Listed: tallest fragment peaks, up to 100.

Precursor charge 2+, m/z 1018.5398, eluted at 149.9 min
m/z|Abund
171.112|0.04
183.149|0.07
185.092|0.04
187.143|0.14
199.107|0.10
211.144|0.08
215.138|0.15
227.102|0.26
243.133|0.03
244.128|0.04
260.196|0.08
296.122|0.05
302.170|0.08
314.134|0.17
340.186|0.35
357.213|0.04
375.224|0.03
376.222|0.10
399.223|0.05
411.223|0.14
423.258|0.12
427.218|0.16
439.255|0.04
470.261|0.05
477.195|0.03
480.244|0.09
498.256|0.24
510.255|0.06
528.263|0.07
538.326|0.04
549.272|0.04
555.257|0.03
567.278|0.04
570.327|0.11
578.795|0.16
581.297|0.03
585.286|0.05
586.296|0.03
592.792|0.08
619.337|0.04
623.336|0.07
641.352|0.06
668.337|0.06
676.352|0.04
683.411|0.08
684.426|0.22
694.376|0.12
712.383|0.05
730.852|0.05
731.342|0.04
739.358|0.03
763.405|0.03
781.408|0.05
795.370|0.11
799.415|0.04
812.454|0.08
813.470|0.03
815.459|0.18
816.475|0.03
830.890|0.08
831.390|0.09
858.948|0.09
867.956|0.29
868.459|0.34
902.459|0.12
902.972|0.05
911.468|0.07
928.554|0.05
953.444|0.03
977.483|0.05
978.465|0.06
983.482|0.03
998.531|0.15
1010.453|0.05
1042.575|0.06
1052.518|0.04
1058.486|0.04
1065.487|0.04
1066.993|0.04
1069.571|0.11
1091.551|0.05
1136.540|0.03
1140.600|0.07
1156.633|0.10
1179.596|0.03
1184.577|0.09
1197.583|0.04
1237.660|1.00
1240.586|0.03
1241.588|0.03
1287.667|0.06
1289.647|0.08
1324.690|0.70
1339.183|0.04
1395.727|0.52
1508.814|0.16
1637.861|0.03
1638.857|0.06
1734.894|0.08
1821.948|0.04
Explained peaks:
y2 +IK	260.196
y3 +Y	423.258
y4 +F	570.327
y5 +L	683.411
y6 +E	812.454
y7 +W	998.531
y8 +A	1069.571
y9 +A	1140.600
y10 +P	1237.660
y10++	619.337
y11 +S	1324.690
y12 +A	1395.727
y13 +L	1508.814
y14 +E	1637.861
y15 +P	1734.894
y15++	867.956
y16 +S	1821.948
y16++	911.468
b2 +TL	215.138
b3 +S	302.170
b4 +P	399.223
b5 +E	528.263
b6 +L	641.352
b7 +A	712.383
b8 +S	799.415
y15-H2O++	858.948
y16-H2O++	902.459
b5-H2O	510.255
b6-H2O	623.336
b7-H2O	694.376
b8-H2O	781.408
a2	187.143
SP internal	185.092
PE-CO internal	199.107
PE internal	227.102
EL internal	243.133
SPE-H2O internal	296.122
SPE internal	314.134
PEL internal	340.186
PELA internal	411.223
LSPE internal	427.218
PELAS internal	498.256
PAAWE internal	555.257
PAAWEL internal	668.337
y15++ isotope	868.459
Peptide candidates:
- TLSPELASPAAWELFYIK, 0.99
Modifications: none | Calculated mass: 2035.0666 Da | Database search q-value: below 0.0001 | From protein: ABC transporter, substrate-binding protein, family 5 (CLOSTASPAR_05381, C0D7Y4) | Protein positions: 136-153 | Taxon: [Clostridium] asparagiforme | Order taken from the database: T1-L2, I17-K18

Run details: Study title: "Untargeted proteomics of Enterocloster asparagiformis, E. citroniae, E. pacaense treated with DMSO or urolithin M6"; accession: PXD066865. Sample details: material: cell lysate; treatment: vehicle (DMSO); time: 4 h. The digest was prepared with trypsin. The mass spectrometer was Orbitrap Fusion.